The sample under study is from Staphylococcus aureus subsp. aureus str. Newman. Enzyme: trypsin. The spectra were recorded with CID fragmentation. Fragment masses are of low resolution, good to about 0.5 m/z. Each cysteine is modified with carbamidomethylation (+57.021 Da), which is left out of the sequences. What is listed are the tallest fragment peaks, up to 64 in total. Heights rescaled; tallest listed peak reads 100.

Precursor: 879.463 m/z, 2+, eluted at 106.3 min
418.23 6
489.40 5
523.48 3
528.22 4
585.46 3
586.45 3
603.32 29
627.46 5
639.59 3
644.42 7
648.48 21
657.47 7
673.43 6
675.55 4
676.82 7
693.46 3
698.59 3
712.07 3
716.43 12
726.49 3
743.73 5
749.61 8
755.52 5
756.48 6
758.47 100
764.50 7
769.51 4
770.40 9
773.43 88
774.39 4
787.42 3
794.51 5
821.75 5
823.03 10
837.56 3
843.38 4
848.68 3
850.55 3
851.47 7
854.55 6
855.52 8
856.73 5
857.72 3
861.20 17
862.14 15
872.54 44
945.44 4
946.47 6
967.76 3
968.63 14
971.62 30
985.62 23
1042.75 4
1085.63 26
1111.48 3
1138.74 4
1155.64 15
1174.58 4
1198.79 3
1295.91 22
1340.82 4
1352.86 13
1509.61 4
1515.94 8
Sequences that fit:
1) IEYGPLNVVGLNAGEGR, almost certain
Elemental formula: C77H124N22O25 | Monoisotopic mass: 1756.9108 Da | Matched intensity: 76% | Bonds covered: 13 of 16 | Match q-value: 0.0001 | Protein: Pseudouridine synthase (rluB, A0A0H3K887) | Organism: Staphylococcus aureus
Fragment matches: y4 = 418.23, y5 = 489.40, y6 = 603.32, y13 2+ = 648.48, b6 = 673.43, y7 = 716.43, y8-H2O = 755.52, y8-NH3 = 756.48, y15 2+ = 758.47, b7-H2O = 769.51, b7-NH3 = 770.40, y8 = 773.43, y8 isotope = 774.39, b7 = 787.42, y16 2+ = 823.03, y9-H2O = 854.55, y9-NH3 = 855.52, y9 = 872.54, b9-NH3 = 968.63, y10 = 971.62, b9 = 985.62, b10 = 1042.75, y11 = 1085.63, b11-NH3 = 1138.74, b11 = 1155.64, y12 = 1198.79, y13 = 1295.91, b13 = 1340.82, y14 = 1352.86, y15 = 1515.94